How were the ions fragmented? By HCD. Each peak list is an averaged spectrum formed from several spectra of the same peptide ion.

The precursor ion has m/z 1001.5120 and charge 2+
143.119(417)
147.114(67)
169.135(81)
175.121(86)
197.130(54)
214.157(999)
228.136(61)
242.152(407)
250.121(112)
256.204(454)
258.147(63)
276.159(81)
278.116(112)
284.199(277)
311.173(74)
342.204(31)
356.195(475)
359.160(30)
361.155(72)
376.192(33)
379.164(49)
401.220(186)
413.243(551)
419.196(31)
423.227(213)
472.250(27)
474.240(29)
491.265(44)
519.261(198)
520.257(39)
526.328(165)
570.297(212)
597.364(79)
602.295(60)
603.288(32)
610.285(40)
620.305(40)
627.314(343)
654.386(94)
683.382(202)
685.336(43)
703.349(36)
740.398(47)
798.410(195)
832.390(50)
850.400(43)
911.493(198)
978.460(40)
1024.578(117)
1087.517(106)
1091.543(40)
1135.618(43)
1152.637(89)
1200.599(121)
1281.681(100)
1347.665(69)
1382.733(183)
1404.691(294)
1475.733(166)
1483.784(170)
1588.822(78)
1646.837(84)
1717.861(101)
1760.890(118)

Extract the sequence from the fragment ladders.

Converting the precursor at m/z 1001.5120 (2+) to neutral mass gives 2001.009 Da.

Series: y; read from: C-terminus; start: water plus a proton (19.018):
y1 147.114: +128.096 = K
y2 276.159: +129.045 = E
y3 423.227: +147.068 = F
y4 570.297: +147.070 = F
y5 683.382: +113.085 = L/I
y6 798.410: +115.028 = D
y7 911.493: +113.083 = L/I
y8 1024.578: +113.085 = L/I
y9 1152.637: +128.059 = Q
y10 1281.681: +129.044 = E
y11 1382.733: +101.052 = T
y12 1483.784: +101.051 = T
y13 1646.837: +163.053 = Y
y14 1760.890: +114.053 = N
What remains between the final y ion and the whole peptide (MH+)? 241.13 = possibly L/I + Q

b-ion series, N-terminus onward, starting at 1.007 (a proton):
b2 242.152: +241.145 = possibly L/I + Q
b3 356.195: +114.043 = N
b4 519.261: +163.066 = Y
b5 620.305: +101.044 = T
b7 850.400: +230.095 = possibly E + T, or M + V
b8 978.460: +128.060 = Q
b9 1091.543: +113.083 = L/I

So far the sequence reads [gap 241.145]NYTTEQLLDLFFEK, with masses in place of the unread parts. L is written for L/I.

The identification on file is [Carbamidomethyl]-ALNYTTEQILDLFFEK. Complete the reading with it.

[Carbamidomethyl]-AL accounts for the 241.145 gap (calc. 241.143).
Its calculated mass is 2001.010 Da, and the precursor gives 2001.009.

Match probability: 0.99
Peak identities: 147.114 y1 | 214.157 a2 | 228.136 int LN | 242.152 b2 | 250.121 int NY-CO | 258.147 y2-H2O | 276.159 y2 | 278.116 int NY | 342.204 int ILD | 356.195 b3 | 359.160 int TEQ | 361.155 int NYT-H2O | 376.192 int DLF | 379.164 int NYT | 423.227 y3 | 472.250 int TEQI | 491.265 a4 | 519.261 b4 | 520.257 b4+i | 570.297 y4 | 602.295 b5-H2O | 603.288 b5-NH3 | 620.305 b5 | 683.382 y5 | 703.349 b6-H2O | 798.410 y6 | 832.390 b7-H2O | 850.400 b7 | 911.493 y7 | 978.460 b8 | 1024.578 y8 | 1091.543 b9 | 1135.618 y9-NH3 | 1152.637 y9 | 1281.681 y10 | 1382.733 y11 | 1483.784 y12 | 1646.837 y13 | 1760.890 y14